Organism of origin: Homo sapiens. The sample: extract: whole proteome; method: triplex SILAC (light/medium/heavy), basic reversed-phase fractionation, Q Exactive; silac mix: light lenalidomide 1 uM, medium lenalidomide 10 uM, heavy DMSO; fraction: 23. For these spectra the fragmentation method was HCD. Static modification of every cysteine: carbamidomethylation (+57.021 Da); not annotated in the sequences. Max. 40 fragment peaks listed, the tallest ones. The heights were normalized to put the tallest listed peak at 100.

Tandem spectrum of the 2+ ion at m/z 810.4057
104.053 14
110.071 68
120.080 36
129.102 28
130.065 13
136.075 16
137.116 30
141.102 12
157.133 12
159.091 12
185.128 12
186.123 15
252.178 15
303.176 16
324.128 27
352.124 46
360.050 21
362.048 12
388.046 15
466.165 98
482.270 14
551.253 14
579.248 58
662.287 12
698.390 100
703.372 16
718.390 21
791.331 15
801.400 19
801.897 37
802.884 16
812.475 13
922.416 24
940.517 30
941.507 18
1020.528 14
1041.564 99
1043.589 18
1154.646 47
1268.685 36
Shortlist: {"[+42.0106]-GDHNITELPQAVAGR": "99%"}
Monoisotopic mass: 1618.8063 Da
Error: -5.9 ppm
From protein: Suppressor of SWI4 1 homolog (PPAN, Q9NQ55)
Position in protein: 246-260
Organism: Homo sapiens
Neutral mass: 1618.797 Da
Order not fixed by the main ion series: G1-D2, E7-L8, P9-V12, A13-R15
What each peak is: imm. H at 110.071 | y3 at 303.176 | a3 at 324.128 | b3 at 352.124 | b4 at 466.165 | a5 at 551.253 | b5 at 579.248 | b6-H2O at 662.287 | y7 at 698.390 | y13²⁺ at 703.372 | b7-H2O at 791.331 | precursor-H2O²⁺ at 801.400 | precursor-NH3²⁺ at 801.897 | b8 at 922.416 | y9 at 940.517 | y10 at 1041.564 | y11 at 1154.646 | y12 at 1268.685